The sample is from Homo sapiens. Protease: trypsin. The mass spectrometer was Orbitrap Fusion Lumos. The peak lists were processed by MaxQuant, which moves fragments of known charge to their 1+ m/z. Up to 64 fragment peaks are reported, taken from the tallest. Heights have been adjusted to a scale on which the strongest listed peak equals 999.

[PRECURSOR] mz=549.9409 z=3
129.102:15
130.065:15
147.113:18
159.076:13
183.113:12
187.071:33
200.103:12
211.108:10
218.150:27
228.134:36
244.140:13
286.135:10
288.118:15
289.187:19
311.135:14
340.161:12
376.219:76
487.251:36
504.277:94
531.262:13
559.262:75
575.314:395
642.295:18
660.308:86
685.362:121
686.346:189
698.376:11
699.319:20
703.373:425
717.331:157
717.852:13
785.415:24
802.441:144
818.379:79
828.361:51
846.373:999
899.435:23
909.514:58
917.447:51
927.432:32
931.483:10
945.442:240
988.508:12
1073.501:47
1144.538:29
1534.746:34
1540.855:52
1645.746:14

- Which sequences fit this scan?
  SRWETGEVQAQSAAK
Confidence: firm
Not ruled out: none

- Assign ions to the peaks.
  [(129.102, "y1-H2O+"), (147.113, "y1+"), (159.076, "internal TG"), (187.071, "internal GE"), (200.103, "internal QA"), (218.150, "y2+"), (228.134, "internal VQ"), (244.140, "b2+"), (288.118, "internal ETG"), (289.187, "y3+"), (376.219, "y4+"), (487.251, "y5-NH3+"), (504.277, "y5+"), (559.262, "b4+"), (575.314, "y6+"), (642.295, "b5-H2O+"), (660.308, "b5+"), (685.362, "y7-H2O+"), (686.346, "y7-NH3+"), (699.319, "b6-H2O+"), (703.373, "y7+"), (717.331, "b6+"), (785.415, "y8-NH3+"), (802.441, "y8+"), (818.379, "a7+"), (828.361, "b7-H2O+"), (846.373, "b7+"), (917.447, "a8+"), (927.432, "b8-H2O+"), (931.483, "y9+"), (945.442, "b8+"), (988.508, "y10+"), (1073.501, "b9+"), (1144.538, "b10+")]

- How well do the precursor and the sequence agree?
  Calculated m/z: 549.9410; error: -0.2 ppm.

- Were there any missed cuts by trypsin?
  Yes, 1: after R2.

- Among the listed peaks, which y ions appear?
  y1, y2, y3, y4, y5, y6, y7, y8, y9 and y10.